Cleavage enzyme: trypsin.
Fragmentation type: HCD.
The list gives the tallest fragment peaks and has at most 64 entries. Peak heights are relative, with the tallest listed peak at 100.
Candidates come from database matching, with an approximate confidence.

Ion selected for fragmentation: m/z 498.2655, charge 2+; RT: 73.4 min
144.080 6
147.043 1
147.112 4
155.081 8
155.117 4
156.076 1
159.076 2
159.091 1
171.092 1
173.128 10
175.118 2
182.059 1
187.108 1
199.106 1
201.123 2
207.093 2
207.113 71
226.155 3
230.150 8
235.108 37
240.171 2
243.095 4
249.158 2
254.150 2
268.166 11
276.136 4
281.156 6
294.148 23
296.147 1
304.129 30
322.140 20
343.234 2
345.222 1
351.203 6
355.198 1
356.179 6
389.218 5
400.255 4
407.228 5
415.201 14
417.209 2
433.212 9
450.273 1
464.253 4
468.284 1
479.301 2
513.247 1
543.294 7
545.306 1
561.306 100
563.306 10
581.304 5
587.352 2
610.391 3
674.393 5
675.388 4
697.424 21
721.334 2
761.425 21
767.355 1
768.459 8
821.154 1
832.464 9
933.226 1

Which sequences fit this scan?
{"YASLPGIM[+15.9949]K": "99%"}

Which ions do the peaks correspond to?
y1 147.112
y2 294.148
y3 407.228
y4 464.253
y5 561.306
y5^2 281.156
y6 674.393
y7 761.425
y8 832.464
b2 235.108
b3 322.140
y2-CH4SO 230.150
y2-H2O 276.136
y3-CH4SO 343.234
y3-H2O 389.218
y4-CH4SO 400.255
y5-CH4SO^2 249.158
y6-CH4SO 610.391
y7-CH4SO 697.424
y8-CH4SO 768.459
b3-H2O 304.129
b4-H2O 417.209
a2 207.113
int. PG 155.081
int. AS 159.076
int. SL-CO 173.128
int. SL 201.123
int. LPG 268.166
int. SLPG 355.198
int. PGIM[+15.9949] 415.201

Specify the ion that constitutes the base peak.
You are looking at y5 at m/z 561.306, which corresponds to the last 5 residues (PGIMK), charge 1+.